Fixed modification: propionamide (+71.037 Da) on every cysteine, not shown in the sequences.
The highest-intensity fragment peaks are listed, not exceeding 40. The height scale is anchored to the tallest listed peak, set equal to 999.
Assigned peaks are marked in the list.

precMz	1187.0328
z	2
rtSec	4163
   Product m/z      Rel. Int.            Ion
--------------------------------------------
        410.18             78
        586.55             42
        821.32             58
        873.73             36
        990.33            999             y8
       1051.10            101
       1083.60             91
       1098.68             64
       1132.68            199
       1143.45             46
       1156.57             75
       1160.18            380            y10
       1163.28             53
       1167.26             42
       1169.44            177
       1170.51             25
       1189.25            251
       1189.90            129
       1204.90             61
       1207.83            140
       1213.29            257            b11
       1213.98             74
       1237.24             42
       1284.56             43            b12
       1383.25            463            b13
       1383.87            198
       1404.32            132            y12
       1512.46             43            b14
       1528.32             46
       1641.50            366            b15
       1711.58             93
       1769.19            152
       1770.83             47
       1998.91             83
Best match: TLAPISEEQDEAVEEQPTEEE
Probability: 90%
Lower-ranked matches: none
PTMs: none | Calculated mass: 2372.0391 Da | Mass error: +5.0 ppm | Backbone bonds with an ion: 6 of 20 | Source protein: BMC domain-containing protein (CPZ25_010695, A0A4P9C8G4) | Residues: 128-148 | Taxon: Eubacterium maltosivorans | Neutral mass: 2372.051 Da | Order taken from the database: T1-Q9, D10-E11, Q16-E21

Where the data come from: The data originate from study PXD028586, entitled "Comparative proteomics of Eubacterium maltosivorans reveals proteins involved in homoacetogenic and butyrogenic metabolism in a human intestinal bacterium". The sample was sourced from Eubacterium maltosivorans. Cells harvested at late exponential phase; in-stage-tip preparation with DTT reduction, acrylamide alkylation, on-tip trypsin digestion on C18 membranes; nanoLC-MS/MS on an LTQ-Orbitrap XL. Protein cleavage by trypsin. Fragmentation type: CID. Expect fragment mass errors of up to 0.5 m/z.